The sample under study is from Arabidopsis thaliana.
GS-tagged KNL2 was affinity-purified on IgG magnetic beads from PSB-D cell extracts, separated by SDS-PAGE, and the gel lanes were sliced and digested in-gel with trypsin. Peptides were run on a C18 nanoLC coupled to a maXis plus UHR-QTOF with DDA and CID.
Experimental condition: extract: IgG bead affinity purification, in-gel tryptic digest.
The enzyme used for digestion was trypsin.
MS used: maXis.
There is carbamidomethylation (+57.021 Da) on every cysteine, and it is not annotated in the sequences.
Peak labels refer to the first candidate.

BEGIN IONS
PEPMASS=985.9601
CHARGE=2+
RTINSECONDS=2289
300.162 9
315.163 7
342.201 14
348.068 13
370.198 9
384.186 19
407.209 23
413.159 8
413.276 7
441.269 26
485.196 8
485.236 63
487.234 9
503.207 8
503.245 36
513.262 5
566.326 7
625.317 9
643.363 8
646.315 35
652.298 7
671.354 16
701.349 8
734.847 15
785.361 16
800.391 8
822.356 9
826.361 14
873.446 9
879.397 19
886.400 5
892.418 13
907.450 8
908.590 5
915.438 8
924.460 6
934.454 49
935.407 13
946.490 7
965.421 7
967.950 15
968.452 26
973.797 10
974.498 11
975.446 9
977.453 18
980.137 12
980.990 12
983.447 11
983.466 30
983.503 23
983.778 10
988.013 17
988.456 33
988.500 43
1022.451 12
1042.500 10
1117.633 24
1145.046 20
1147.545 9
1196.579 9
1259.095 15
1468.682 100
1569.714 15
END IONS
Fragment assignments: {"407.209": "y3", "1022.451": "y9", "1468.682": "y13", "734.847": "y13++", "1569.714": "y14", "785.361": "y14++", "879.397": "y16++", "503.245": "b5", "701.349": "b7", "384.186": "b4-H2O", "485.236": "b5-H2O", "977.453": "precursor-NH3++"}
Proposed peptides:
1) VNSTTPTTFDQTAEATMR | high
Elemental formula: C81H131N23O32S
Precursor mass error: +0.3 ppm
Intensity explained: 32%
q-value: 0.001
Observed mass: 1969.906 Da